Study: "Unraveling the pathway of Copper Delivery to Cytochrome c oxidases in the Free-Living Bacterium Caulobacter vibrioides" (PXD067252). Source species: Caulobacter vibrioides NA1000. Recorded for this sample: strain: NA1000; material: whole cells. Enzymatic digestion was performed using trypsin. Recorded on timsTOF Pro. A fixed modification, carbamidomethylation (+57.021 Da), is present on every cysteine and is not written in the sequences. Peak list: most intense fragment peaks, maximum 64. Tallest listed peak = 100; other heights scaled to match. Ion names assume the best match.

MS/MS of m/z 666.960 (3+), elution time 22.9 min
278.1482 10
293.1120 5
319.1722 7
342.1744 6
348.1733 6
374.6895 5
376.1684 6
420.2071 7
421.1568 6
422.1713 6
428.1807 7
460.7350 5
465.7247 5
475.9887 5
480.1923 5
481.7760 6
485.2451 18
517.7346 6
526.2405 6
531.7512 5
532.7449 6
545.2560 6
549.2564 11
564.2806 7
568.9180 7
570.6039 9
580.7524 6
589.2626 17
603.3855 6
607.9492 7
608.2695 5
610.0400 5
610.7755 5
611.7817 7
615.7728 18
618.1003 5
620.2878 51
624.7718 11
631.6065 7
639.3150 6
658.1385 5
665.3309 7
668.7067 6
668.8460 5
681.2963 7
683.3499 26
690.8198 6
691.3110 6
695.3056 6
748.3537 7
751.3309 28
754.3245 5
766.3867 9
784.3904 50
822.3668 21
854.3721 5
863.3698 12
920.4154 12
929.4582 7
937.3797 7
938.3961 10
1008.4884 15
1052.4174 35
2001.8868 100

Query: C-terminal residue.
Lysine, written K.

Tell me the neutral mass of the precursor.
1997.858 Da; that is (m/z − 1.00728) times 3.

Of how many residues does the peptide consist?
Its length is 19 residues.

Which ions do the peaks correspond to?
420.2071 y4+, 549.2564 y5+ +E, 620.2878 y6+ +A, 751.3309 y7+ +M, 376.1684 y7++, 822.3668 y8+ +A, 937.3797 y9+ +D, 1052.4174 y10+ +D, 485.2451 b5+, 683.3499 b7+ +PT, 342.1744 b7++, 784.3904 b8+ +T, 531.7512 b10++ +YD, 589.2626 b11++ +D, 624.7718 b12++ +A, 564.2806 b6-H2O+, 665.3309 b7-H2O+, 766.3867 b8-H2O+, 929.4582 b9-H2O+, 465.7247 b9-NH3++, 580.7524 b11-NH3++, 615.7728 b12-H2O++, 681.2963 b13-H2O++

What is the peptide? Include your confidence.
SGRPSPTTYDDAMAETGDK 99%

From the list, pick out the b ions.
b5, b7, b8, b10, b11 and b12.